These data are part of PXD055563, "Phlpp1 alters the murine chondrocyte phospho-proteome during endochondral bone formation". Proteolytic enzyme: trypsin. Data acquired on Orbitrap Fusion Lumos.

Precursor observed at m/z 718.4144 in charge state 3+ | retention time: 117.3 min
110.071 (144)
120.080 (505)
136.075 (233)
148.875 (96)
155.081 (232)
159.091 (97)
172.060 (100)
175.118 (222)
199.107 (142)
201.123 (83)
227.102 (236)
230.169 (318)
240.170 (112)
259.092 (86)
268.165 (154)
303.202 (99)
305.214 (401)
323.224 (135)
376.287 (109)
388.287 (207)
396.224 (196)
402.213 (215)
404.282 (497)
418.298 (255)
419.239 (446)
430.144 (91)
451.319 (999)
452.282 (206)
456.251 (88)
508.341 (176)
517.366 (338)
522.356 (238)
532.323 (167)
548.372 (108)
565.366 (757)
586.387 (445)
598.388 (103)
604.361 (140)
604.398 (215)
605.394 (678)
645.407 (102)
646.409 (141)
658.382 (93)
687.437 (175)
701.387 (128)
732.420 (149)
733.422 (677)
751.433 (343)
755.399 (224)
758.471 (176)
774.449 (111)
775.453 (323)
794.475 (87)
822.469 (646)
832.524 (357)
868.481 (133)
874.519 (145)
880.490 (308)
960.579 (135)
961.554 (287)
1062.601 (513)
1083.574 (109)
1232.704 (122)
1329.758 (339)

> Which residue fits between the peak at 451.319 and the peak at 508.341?
The residue mass of glycine (G) is 57.021, which matches the gap of 57.022.

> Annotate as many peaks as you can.
ion	m/z
immonium F	120.080
internal-IPG	268.165
y3++	303.202
whole tag	305.214
internal-PGLQ	396.224
y1	451.319
b1	452.282
y2	508.341
b2	565.366
y3	605.394
b5	832.524
b6	960.579
y8	1062.601

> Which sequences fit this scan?
(+304.21)-FIPGLQMLSDAAPGK(+304.21)
Estimated probability: 99%

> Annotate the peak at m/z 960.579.
That peak, m/z 960.579, is b6: the first 6 residues (FIPGLQ), charge 1+.